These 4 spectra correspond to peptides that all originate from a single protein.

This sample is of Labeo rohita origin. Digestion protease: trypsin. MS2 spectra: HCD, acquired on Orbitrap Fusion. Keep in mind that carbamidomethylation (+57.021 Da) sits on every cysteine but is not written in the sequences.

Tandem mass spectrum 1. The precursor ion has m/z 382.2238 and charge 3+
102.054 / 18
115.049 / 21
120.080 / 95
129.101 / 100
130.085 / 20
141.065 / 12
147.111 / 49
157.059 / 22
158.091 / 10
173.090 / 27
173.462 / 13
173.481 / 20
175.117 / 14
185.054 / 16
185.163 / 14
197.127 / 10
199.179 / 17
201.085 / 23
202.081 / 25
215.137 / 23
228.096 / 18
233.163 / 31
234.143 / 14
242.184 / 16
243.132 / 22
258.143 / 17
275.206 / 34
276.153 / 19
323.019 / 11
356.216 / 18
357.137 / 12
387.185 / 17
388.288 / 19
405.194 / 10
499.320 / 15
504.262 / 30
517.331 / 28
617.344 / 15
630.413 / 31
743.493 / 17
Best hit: SNAELLEIKK, firm
What each peak is:
- 147.111: y1
- 275.206: y2
- 388.288: y3
- 517.331: y4
- 630.413: y5
- 743.493: y6
- 202.081: b2
- 129.101: y1-H2O
- 130.085: y1-NH3
- 499.320: y4-H2O
- 185.054: b2-NH3
- 356.216: int(ELL)
- 102.054: imm(E)

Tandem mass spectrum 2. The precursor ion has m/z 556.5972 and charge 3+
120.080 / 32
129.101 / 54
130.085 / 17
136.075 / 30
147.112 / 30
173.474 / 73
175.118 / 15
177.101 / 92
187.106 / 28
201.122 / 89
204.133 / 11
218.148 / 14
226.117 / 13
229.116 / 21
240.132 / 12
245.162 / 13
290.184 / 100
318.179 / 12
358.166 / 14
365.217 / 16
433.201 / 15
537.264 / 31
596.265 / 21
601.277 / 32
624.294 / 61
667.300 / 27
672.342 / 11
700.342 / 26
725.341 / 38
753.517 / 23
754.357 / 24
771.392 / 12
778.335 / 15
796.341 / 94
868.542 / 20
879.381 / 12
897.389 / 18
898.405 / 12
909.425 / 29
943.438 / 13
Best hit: DLEKDVAGDTSGDFAK, firm
What each peak is:
- 147.112: y1
- 218.148: y2
- 365.217: y3
- 537.264: y5
- 624.294: y6
- 725.341: y7
- 897.389: y9
- 229.116: b2
- 601.277: b5
- 700.342: b6
- 771.392: b7
- 943.438: b9
- 129.101: y1-H2O
- 130.085: y1-NH3
- 879.381: y9-H2O
- 754.357: b7-NH3
- 201.122: a2
- 120.080: imm(F)

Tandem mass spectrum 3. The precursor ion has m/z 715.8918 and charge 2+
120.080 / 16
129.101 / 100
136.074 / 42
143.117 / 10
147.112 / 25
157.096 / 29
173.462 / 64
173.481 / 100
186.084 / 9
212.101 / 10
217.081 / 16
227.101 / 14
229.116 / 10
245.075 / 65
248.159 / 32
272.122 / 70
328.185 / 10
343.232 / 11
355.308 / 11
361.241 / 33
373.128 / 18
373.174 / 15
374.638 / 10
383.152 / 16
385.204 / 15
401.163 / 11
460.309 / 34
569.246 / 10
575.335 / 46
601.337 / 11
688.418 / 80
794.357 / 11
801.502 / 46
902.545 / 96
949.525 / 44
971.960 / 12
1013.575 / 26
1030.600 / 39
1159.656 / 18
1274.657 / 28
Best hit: GVDEQTIIDVLTK, firm
What each peak is:
- 147.112: y1
- 248.159: y2
- 361.241: y3
- 460.309: y4
- 575.335: y5
- 688.418: y6
- 801.502: y7
- 902.545: y8
- 1030.600: y9
- 1159.656: y10
- 157.096: b2
- 272.122: b3
- 401.163: b4
- 343.232: y3-H2O
- 1013.575: y9-NH3
- 383.152: b4-H2O
- 129.101: a2
- 217.081: int(DE-CO)
- 229.116: int(ID)
- 245.075: int(DE)
- 328.185: int(IDV)

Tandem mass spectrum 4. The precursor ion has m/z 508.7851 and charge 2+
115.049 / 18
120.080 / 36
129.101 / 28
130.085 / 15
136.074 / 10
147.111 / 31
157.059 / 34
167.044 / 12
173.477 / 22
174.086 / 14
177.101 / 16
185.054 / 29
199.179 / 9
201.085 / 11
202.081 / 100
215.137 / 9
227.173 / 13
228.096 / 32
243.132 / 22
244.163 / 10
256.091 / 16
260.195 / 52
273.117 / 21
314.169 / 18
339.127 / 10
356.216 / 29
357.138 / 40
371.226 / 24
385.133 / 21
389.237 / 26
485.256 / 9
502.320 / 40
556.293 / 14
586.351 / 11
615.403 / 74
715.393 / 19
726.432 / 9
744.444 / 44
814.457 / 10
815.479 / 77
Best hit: SNAELLEIK, firm
What each peak is:
- 147.111: y1
- 260.195: y2
- 389.237: y3
- 502.320: y4
- 615.403: y5
- 744.444: y6
- 815.479: y7
- 202.081: b2
- 273.117: b3
- 129.101: y1-H2O
- 130.085: y1-NH3
- 371.226: y3-H2O
- 726.432: y6-H2O
- 185.054: b2-NH3
- 256.091: b3-NH3
- 385.133: b4-NH3
- 174.086: a2
- 199.179: int(LL-CO)
- 201.085: int(AE)
- 215.137: int(EL-CO)
- 227.173: int(LL)
- 243.132: int(EL)
- 314.169: int(AEL)
- 356.216: int(ELL)
- 485.256: int(ELLE)

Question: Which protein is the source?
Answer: Annexin (H4Q32_018301, A0ABQ8LD50).

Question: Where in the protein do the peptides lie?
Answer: GVDEQTIIDVLTK (48-60), SNAELLEIK (134-142), SNAELLEIKK (134-143), DLEKDVAGDTSGDFAK (152-167).

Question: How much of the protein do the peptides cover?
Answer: Covered residues: 39/337 (12%).